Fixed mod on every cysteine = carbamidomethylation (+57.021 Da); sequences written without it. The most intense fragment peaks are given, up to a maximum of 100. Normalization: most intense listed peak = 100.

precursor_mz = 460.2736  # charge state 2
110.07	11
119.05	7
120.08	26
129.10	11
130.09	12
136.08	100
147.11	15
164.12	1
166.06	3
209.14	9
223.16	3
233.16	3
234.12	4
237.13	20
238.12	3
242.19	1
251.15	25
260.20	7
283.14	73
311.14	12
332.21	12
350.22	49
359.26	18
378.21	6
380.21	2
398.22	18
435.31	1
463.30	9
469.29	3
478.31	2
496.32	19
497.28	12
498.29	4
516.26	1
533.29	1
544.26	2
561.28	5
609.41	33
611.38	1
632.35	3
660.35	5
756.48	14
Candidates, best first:
#1 YFIHVLK [secure, 99%]
Formula: C47H70N10O9
Monoisotopic mass: 918.5327 Da
Explained intensity: 90%
Bonds covered: 6 of 6
Protein: Glycine N-methyltransferase (GNMT, Q14749)
Protein positions: 286-292
Annotated peaks:
- H immonium, 110.07
- F immonium, 120.08
- y1-H2O, 129.10
- y1-NH3, 130.09
- Y immonium, 136.08
- y1, 147.11
- int HV-CO, 209.14
- int IH-CO, 223.16
- int HV, 237.13
- y2-H2O, 242.19
- int IH, 251.15
- y2, 260.20
- a2, 283.14
- b2, 311.14
- int IHV, 350.22
- y3, 359.26
- b6-H2O^2, 378.21
- int FIH, 398.22
- int IHVL, 463.30
- y4-H2O, 478.31
- y4, 496.32
- a4, 533.29
- b4, 561.28
- y5, 609.41
- a5, 632.35
- b5, 660.35
- y6, 756.48

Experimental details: The material is from Homo sapiens. For these spectra the fragmentation method was HCD.